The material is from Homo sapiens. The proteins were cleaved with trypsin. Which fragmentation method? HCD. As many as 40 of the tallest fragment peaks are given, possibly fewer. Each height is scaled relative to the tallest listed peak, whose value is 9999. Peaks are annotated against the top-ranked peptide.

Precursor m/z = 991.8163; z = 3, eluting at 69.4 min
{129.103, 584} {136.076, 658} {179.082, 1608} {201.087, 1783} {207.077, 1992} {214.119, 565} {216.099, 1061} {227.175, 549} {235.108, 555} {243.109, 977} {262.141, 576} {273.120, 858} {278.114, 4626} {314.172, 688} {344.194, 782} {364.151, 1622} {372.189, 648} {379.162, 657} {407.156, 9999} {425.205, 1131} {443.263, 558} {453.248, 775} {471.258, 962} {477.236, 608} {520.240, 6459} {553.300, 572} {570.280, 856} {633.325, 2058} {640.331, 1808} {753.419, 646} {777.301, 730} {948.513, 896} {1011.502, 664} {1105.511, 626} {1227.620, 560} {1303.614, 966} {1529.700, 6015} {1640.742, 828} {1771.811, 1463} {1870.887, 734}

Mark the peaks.
129.103 = y(1)-H2O | 136.076 = Y immonium | 179.082 = a(1) | 201.087 = AE internal | 207.077 = b(1) | 214.119 = VN internal | 216.099 = SQ internal | 227.175 = LL internal | 243.109 = NQ internal | 262.141 = y(2) | 273.120 = SQG internal | 278.114 = b(2) | 314.172 = AEL internal | 372.189 = VSQG internal | 379.162 = a(3) | 407.156 = b(3) | 425.205 = y(3) | 520.240 = b(4) | 553.300 = y(4) | 633.325 = b(5) | 640.331 = y(5) | 753.419 = y(6) | 777.301 = PEYEEE internal | 1011.502 = y(8) | 1227.620 = y(21)++ | 1303.614 = y(10) | 1529.700 = y(12) | 1640.742 = y(13)-NH3 | 1771.811 = y(14) | 1870.887 = y(15)

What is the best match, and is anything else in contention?
[+43.0058]-YAELLVSQGVVNQPEYEEEISKYDK
Match confidence: secure
Next best: none found

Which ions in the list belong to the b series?
b1, b2, b3, b4 and b5.